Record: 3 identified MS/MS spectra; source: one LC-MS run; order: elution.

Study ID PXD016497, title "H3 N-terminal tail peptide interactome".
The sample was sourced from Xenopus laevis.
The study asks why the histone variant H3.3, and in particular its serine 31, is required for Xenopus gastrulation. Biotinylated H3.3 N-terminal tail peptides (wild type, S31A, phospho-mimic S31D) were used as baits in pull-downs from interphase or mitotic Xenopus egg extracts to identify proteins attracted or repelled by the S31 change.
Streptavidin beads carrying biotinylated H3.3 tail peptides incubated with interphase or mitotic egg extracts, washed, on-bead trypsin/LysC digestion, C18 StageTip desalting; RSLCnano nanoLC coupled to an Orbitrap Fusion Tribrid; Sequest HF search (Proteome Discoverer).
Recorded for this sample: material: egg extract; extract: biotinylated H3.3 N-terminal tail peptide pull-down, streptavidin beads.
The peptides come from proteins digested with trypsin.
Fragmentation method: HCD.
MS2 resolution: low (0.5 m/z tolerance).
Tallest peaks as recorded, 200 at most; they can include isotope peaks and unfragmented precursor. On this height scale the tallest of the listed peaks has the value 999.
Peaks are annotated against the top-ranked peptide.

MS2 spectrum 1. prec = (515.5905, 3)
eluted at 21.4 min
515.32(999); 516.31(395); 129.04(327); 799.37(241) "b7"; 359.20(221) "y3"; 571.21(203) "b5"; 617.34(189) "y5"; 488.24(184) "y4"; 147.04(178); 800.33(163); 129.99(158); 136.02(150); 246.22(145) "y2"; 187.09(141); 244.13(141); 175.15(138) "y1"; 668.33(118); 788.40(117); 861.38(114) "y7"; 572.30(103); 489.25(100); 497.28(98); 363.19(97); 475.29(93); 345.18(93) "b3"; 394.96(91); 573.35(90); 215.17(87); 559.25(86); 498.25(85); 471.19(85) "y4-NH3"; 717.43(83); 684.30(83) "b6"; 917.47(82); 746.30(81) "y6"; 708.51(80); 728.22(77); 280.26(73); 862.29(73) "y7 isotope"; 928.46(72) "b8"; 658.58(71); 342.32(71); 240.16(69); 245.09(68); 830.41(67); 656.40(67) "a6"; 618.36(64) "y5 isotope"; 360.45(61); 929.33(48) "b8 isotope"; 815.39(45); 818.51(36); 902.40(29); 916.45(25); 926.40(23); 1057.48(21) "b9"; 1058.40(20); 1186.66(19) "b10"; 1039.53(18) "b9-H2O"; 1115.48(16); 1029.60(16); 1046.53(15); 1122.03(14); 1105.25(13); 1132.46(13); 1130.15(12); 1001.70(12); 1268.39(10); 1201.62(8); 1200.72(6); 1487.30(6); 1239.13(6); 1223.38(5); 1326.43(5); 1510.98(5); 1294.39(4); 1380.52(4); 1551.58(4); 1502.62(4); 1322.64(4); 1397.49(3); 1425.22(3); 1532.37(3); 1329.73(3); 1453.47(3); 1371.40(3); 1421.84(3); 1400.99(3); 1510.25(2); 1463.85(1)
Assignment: TSRPEIDEEELAR - 99%
Explained intensity: 30%
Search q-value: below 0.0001

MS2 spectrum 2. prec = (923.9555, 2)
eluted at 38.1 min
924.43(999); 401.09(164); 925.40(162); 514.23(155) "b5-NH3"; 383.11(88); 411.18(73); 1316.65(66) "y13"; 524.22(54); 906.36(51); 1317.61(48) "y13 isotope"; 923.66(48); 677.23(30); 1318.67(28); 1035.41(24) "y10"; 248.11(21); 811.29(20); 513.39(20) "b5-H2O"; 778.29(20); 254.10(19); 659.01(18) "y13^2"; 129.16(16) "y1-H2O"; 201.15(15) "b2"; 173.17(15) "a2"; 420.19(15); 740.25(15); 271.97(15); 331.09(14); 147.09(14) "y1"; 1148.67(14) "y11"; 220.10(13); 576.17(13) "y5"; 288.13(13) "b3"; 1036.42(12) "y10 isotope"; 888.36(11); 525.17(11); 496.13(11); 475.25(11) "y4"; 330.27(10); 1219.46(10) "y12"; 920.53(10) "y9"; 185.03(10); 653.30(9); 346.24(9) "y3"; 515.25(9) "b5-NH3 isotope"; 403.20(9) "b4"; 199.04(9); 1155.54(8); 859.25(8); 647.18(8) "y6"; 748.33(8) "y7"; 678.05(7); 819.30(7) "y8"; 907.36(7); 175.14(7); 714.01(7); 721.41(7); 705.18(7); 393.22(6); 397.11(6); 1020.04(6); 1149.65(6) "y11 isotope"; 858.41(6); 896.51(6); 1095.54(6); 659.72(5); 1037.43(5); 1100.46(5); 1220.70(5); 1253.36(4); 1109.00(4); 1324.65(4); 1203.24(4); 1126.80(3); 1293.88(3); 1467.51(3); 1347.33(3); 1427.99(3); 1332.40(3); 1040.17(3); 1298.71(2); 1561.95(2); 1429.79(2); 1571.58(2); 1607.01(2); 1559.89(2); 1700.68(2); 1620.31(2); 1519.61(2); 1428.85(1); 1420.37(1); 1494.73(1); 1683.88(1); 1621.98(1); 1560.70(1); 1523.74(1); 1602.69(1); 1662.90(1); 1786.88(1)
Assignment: SLSDQPAIDTATATEQAK - 99%
Explained intensity: 20%
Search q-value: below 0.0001

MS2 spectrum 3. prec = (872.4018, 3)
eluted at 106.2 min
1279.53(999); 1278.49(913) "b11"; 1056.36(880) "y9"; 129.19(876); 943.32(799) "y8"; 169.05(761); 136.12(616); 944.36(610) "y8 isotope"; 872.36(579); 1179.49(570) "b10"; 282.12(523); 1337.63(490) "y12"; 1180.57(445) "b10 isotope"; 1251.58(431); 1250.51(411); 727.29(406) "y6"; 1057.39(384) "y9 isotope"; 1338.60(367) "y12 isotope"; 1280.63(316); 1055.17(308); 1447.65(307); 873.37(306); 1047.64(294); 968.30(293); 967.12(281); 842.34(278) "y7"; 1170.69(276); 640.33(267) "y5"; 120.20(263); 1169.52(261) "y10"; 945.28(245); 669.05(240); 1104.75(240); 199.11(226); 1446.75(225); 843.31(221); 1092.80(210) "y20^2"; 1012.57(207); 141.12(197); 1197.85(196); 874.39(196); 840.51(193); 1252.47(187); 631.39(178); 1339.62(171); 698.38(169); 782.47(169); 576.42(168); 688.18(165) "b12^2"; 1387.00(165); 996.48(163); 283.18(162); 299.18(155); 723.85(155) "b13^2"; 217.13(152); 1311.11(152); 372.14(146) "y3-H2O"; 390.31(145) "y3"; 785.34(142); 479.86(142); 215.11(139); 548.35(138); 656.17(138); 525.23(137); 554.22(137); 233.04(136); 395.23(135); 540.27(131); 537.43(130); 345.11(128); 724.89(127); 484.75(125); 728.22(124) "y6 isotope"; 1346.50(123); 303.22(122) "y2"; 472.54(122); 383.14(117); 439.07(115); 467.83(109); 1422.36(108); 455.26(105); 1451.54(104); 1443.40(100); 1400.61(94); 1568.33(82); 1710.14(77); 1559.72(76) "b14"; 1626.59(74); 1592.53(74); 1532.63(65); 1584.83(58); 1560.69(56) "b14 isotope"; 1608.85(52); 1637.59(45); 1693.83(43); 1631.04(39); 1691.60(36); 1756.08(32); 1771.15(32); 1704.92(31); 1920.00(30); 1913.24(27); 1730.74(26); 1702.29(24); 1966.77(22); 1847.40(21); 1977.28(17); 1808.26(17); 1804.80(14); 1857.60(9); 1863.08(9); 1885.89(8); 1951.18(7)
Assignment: [+42.0106]-MEQGDDRTFGVPAILTDSCFSQR - 99%
Explained intensity: 33%
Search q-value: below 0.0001